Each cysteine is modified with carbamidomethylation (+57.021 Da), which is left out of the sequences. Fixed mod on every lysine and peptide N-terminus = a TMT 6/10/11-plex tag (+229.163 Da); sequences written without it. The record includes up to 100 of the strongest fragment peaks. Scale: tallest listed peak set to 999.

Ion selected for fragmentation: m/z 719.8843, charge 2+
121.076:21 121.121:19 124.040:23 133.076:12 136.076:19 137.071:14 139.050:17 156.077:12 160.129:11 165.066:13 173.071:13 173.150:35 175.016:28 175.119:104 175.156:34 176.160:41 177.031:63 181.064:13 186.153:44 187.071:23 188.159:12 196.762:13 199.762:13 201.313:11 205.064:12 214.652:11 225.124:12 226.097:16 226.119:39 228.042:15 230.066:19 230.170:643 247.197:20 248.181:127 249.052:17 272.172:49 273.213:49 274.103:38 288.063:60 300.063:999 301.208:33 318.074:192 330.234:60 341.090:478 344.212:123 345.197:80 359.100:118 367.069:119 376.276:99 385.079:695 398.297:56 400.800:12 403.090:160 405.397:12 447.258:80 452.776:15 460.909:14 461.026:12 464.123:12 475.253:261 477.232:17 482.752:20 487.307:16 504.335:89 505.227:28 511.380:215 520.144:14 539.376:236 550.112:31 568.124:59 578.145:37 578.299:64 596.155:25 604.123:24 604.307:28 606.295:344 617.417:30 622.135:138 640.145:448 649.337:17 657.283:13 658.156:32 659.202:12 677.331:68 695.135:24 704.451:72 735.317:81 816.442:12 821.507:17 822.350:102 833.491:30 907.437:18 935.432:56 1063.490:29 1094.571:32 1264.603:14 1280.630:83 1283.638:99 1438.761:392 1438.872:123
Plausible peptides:
- DCTESIQK - 90%
Modified residues: only the fixed ones | Calculated mass: 1437.7539 Da | Precursor error: +0.1 ppm | Backbone bonds with an ion: 7 of 7 | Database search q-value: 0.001 | Observed mass: 1437.754 Da | Residues whose order the peaks leave open: none
Labelled peaks: 230.17 cleaved tag | 344.21 y4-NH3 2+ | 345.20 b1 | 376.28 y1 | 477.23 a2 | 487.31 y2-NH3 | 504.34 y2 | 505.23 b2 | 617.42 y3 | 704.45 y4 | 735.32 b4 | 822.35 b5 | 833.49 y5 | 907.44 a6 | 935.43 b6 | 1063.49 b7 | 1094.57 y7 | 1438.76 p

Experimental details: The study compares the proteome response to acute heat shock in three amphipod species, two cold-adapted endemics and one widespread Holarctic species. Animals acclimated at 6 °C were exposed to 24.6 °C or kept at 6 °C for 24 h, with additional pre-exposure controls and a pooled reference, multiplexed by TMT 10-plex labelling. Experimental condition: organism: Eulimnogammarus verrucosus; material: whole body; mixed conditions: heat shock (24.6 °C, 24 h), control 6 °C before and after exposition, pooled reference. The peptides result from digestion with trypsin. Acquisition instrument: Q Exactive. Charge deconvolution was applied to those fragments whose charge was readable.